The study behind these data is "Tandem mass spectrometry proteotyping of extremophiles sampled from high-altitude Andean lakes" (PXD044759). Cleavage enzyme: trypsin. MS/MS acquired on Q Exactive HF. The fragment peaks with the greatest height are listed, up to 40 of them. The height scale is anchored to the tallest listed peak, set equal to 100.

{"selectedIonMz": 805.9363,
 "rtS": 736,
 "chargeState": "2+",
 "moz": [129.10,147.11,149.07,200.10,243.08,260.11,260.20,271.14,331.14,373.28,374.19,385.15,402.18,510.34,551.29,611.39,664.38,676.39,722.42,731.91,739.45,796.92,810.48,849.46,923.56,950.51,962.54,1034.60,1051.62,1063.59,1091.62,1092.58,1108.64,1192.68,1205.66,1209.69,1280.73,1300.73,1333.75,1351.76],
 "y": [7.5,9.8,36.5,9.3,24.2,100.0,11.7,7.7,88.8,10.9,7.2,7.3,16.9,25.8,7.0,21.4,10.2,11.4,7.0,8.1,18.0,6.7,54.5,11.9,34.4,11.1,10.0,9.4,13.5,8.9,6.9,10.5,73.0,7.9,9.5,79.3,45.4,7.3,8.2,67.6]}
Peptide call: MQAATGQLAQTHLLK [0.99]
Modifications: none; Share of listed intensity explained: 84%; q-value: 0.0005; Observed mass: 1609.858 Da
Fragment matches: 129.10 = y1-H2O, 147.11 = y1, 200.10 = int. QA, 243.08 = b2-NH3, 260.11 = b2, 260.20 = y2, 271.14 = int. QAA, 331.14 = b3, 373.28 = y3, 374.19 = a4, 385.15 = b4-NH3, 402.18 = b4, 510.34 = y4, 611.39 = y5, 676.39 = y13++, 722.42 = y6-NH3, 739.45 = y6, 810.48 = y7, 923.56 = y8, 1034.60 = y9-NH3, 1051.62 = y9, 1091.62 = y10-NH3, 1108.64 = y10, 1209.69 = y11, 1280.73 = y12, 1333.75 = y13-H2O, 1351.76 = y13